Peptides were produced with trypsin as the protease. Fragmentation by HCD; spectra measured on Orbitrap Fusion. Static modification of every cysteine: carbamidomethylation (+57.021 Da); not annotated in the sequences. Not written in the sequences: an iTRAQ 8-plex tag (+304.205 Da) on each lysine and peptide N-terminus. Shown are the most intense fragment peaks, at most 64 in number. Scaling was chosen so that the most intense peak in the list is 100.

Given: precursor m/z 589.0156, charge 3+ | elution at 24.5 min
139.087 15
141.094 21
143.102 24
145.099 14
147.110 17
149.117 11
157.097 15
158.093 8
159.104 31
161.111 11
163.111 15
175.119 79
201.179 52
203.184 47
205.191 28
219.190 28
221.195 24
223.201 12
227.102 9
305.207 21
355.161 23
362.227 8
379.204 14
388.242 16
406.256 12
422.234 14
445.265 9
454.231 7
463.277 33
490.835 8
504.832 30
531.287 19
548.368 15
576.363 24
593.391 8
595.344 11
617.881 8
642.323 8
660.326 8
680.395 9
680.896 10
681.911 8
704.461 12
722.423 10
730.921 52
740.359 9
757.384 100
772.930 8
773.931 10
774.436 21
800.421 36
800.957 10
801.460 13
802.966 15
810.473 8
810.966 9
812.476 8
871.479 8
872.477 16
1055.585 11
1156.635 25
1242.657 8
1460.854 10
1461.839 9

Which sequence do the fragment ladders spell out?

Taking the precursor at m/z 589.0156 with its charge of 3+, we get a neutral mass of 1764.025 Da.

y-ion ladder, read starting at the C-terminus, from H2O plus a proton (19.018):
y1 175.119: +156.101 = R
y(n) 531.287: +356.168 = a gap of unknown composition
y(n) 660.326: +129.039 = E
y(n) 757.384: +97.058 = P
From the final y ion to the full peptide (MH+): 1007.65 = a gap of unknown composition

From a start of one proton (1.007), the b ions read from the N-terminal end:
b1 406.256: +405.249 = T with the terminal +304.21
b2 463.277: +57.021 = G
b3 576.363: +113.086 = L/I

Between the cleavages of b 576.363 and y 757.384, by the precursor mass: 432.29 = K(+304.21)

Result: TGLKPE(356.168 Da)R, incomplete where a mass is shown. L stands for leucine or isoleucine, which have the same mass.

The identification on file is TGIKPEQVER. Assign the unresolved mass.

356.168 Da is QVE, whose residues add up to 356.170.
Its calculated mass is 1764.036 Da, and the precursor gives 1764.025.

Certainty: secure
Ion assignments: y1-NH3 at 158.093, y1 at 175.119, int. PEQ at 355.161, b1 at 406.256, b2-H2O at 445.265, int. PEQV at 454.231, b2 at 463.277, b4++ at 504.832, y4 at 531.287, a3 at 548.368, b3 at 576.363, y7++ at 595.344, b6++ at 617.881, y5-H2O at 642.323, y5 at 660.326, y9++ at 680.395, y9++ iso1 at 680.896, b7++ at 681.911, y6-NH3 at 740.359, y6 at 757.384